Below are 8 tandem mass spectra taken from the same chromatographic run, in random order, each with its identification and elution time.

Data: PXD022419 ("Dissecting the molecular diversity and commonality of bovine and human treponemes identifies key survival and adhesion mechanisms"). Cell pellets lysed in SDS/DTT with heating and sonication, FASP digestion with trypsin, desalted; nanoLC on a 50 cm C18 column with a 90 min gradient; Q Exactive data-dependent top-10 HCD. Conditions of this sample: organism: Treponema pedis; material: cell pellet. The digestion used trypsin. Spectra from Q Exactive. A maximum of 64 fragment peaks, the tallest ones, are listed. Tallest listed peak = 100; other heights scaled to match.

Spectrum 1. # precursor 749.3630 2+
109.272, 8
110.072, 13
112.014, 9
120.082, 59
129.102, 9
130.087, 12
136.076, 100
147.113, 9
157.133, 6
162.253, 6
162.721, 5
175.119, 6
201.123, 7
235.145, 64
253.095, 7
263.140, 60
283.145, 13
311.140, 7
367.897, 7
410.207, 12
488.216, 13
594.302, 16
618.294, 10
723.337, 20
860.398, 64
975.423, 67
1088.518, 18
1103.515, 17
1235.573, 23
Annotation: {"y1": 175.119, "y5": 594.302, "y6": 723.337, "y7": 860.398, "y8": 975.423, "y8++": 488.216, "y9": 1088.518, "y10": 1235.573, "y10++": 618.294, "b2": 263.140, "b3": 410.207, "a2": 235.145, "int(DH)": 253.095, "int(YF-CO)": 283.145, "int(YF)": 311.140, "imm. H": 110.072, "imm. F": 120.082, "imm. Y": 136.076}
Peptide call: VYFIDHEQSFGR (confidence 0.99)
Elution time: 41.4 minutes

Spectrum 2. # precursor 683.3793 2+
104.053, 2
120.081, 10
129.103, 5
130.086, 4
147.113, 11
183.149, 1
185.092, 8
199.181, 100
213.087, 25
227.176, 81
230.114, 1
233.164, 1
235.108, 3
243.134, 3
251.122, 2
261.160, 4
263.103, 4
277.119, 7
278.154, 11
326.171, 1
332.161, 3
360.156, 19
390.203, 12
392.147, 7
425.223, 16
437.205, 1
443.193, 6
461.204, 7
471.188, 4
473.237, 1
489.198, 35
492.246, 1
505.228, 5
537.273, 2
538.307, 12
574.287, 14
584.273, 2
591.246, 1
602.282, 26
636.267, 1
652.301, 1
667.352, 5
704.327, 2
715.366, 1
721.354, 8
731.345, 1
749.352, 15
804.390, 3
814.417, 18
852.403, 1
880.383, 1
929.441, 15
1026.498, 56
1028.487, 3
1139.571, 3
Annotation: {"y1": 147.113, "y2": 278.154, "y3": 425.223, "y4": 538.307, "y5": 667.352, "y6": 814.417, "y7": 929.441, "y8": 1026.498, "b2": 227.176, "y1-H2O": 129.103, "y1-NH3": 130.086, "a2": 199.181, "int(PD-CO)": 185.092, "int(PD)": 213.087, "int(LF-CO)": 233.164, "int(DF-CO)": 235.108, "int(EL)": 243.134, "int(LF)": 261.160, "int(DF)": 263.103, "int(FE)": 277.119, "int(IPD)": 326.171, "int(PDF)": 360.156, "int(FEL)": 390.203, "int(DFE)": 392.147, "int(IPDF)": 473.237, "int(PDFE)": 489.198, "int(DFEL)": 505.228, "int(FELF)": 537.273, "int(PDFEL)": 602.282, "int(PDFELF)": 749.352, "imm. M": 104.053, "imm. F": 120.081}
Peptide call: LLIPDFELFMK (confidence 0.99)
Elution time: 76.0 minutes

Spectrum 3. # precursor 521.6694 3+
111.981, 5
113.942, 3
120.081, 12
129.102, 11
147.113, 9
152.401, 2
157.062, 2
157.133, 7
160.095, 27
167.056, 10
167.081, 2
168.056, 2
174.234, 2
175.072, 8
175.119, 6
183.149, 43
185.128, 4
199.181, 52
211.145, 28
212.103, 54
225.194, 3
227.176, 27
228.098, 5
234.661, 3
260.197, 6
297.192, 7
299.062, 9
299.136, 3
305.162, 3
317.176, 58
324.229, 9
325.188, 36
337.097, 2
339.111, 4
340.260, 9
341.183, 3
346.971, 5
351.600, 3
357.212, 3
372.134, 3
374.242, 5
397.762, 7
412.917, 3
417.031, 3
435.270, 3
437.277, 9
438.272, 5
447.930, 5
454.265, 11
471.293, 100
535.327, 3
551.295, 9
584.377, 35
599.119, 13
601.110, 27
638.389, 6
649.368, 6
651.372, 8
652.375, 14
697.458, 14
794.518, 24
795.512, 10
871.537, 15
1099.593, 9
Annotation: {"y1": 147.113, "y2": 260.197, "y3": 374.242, "y4": 471.293, "y5": 584.377, "y6": 697.458, "y7": 794.518, "y7++": 397.762, "b2": 227.176, "b3": 340.260, "y1-H2O": 129.102, "y3-NH3": 357.212, "y4-NH3": 454.265, "b7-H2O": 638.389, "a2": 199.181, "int(LPI)": 324.229, "int(LPN)": 325.188, "int(ILPN)": 438.272, "int(PILPN)": 535.327}
Peptide call: LILATGSLPILPNIK (confidence 0.99)
Elution time: 65.9 minutes

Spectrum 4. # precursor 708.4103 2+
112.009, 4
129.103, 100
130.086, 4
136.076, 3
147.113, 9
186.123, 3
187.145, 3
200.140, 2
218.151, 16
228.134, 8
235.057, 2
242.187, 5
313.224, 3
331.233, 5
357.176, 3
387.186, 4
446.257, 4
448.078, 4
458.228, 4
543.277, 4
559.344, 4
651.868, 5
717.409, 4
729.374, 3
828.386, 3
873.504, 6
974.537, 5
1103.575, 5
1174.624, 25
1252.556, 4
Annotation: {"y1": 147.113, "y2": 218.151, "y3": 331.233, "y4": 446.257, "y5": 559.344, "y7": 717.409, "y9": 873.504, "y10": 974.537, "y11": 1103.575, "y12": 1174.624, "y13++": 651.868, "b2": 242.187, "b3": 313.224, "y1-H2O": 129.103, "y1-NH3": 130.086, "y2-H2O": 200.140, "int(ETGV)": 387.186}
Peptide call: IKAETGVSALDIAK (confidence 0.99)
Elution time: 37.4 minutes

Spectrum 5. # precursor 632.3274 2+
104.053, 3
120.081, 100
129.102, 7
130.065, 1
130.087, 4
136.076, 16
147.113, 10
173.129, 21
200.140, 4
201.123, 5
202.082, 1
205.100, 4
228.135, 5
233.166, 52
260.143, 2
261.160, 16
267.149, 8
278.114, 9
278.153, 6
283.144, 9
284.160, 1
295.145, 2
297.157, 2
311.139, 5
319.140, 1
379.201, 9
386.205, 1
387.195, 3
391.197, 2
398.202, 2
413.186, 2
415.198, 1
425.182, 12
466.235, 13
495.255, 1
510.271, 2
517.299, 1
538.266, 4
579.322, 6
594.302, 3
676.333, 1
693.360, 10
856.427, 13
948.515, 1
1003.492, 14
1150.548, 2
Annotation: {"y1": 147.113, "y2": 278.153, "y3": 379.201, "y4": 466.235, "y5": 579.322, "y6": 693.360, "y7": 856.427, "y8": 1003.492, "b2": 261.160, "y1-H2O": 129.102, "y1-NH3": 130.087, "y2-H2O": 260.143, "y6-NH3": 676.333, "a2": 233.166, "int(LS-CO)": 173.129, "int(NL-CO)": 200.140, "int(LS)": 201.123, "int(NL)": 228.135, "int(FF-CO)": 267.149, "int(YN)": 278.114, "int(FY-CO)": 283.144, "int(FF)": 295.145, "int(FY)": 311.139, "int(YNL)": 391.197, "int(FYN)": 425.182, "int(FYNL)": 538.266, "imm. M": 104.053, "imm. F": 120.081, "imm. Y": 136.076}
Peptide call: LFFYNLSTMK (confidence 0.99)
Elution time: 58.0 minutes

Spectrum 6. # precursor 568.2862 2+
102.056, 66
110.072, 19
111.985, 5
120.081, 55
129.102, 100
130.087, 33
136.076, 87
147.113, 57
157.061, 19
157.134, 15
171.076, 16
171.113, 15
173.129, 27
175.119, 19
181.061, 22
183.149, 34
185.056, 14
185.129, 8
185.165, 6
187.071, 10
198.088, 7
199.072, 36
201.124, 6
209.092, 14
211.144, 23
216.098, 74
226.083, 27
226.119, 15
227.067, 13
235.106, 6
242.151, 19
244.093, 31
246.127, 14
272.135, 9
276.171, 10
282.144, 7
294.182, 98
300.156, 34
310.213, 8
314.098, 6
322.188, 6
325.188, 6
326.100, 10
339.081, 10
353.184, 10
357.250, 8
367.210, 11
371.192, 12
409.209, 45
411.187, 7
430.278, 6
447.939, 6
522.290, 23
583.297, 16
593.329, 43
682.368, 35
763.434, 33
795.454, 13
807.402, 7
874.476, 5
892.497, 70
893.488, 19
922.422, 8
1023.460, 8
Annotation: {"y1": 147.113, "y2": 294.182, "y3": 409.209, "y4": 522.290, "y5": 593.329, "y7": 763.434, "b2": 244.093, "y1-H2O": 129.102, "y1-NH3": 130.087, "y2-H2O": 276.171, "b2-H2O": 226.083, "b2-NH3": 227.067, "a2": 216.098, "int(GLA)": 242.151, "int(EGL-H2O)": 282.144, "int(EGL)": 300.156, "int(EGLA)": 371.192, "imm. E": 102.056, "imm. F": 120.081}
Peptide call: NEEGLAIDFK (confidence 0.99)
Probably co-isolated: DKPLVFFNR (2+), giving y1 175.119, y4 583.297, y5 682.368, y6 795.454, y7 892.497
Elution time: 43.9 minutes

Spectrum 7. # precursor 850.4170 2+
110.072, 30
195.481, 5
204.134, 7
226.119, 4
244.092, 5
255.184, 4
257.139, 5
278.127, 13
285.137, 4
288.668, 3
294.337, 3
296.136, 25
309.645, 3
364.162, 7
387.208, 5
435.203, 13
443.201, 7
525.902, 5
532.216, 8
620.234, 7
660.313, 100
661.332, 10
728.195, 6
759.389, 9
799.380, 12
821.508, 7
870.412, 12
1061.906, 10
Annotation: {"y2": 204.134, "y3": 364.162, "y4": 435.203, "y7": 660.313, "y8": 759.389, "b3": 296.136, "b4": 443.201, "b8": 799.380, "b9": 870.412, "b3-H2O": 278.127, "int(PGA)": 226.119, "int(ADG)": 244.092, "int(HF-CO)": 257.139, "int(HF)": 285.137, "imm. H": 110.072}
Peptide call: ASHFADGIAAVPGAAC(cam)GK (confidence 0.99)
Elution time: 38.5 minutes

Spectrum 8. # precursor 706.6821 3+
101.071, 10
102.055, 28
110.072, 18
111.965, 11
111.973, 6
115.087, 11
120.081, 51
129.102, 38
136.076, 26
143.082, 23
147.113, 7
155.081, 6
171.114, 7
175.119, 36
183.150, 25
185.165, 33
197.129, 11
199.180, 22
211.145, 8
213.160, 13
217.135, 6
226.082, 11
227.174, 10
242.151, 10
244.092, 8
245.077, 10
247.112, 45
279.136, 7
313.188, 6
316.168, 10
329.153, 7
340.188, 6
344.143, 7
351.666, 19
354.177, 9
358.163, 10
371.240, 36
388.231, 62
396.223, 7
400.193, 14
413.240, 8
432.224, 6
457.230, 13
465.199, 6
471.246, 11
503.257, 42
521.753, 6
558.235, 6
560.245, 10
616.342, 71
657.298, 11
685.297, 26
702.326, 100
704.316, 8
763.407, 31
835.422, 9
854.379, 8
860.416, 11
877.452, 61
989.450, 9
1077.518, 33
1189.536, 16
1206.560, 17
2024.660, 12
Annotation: {"y1": 175.119, "y3": 388.231, "y4": 503.257, "y5": 616.342, "y6": 763.407, "y7": 877.452, "y9": 1077.518, "y10": 1206.560, "b2": 143.082, "b3": 242.151, "b4": 313.188, "b7": 702.326, "y7-NH3": 860.416, "y10-NH3": 1189.536, "b5-CH4SO": 396.223, "b7-NH3": 685.297, "a2": 115.087, "int(AV)": 171.114, "int(PL-CO)": 183.150, "int(PL)": 211.145, "int(EN-H2O)": 226.082, "int(EN)": 244.092, "int(PLE)": 340.188, "imm. Q": 101.071, "imm. E": 102.055, "imm. F": 120.081}
Peptide call: AAVAM(ox)QNPLEAENFLDNVR (confidence 0.99)
Elution time: 57.0 minutes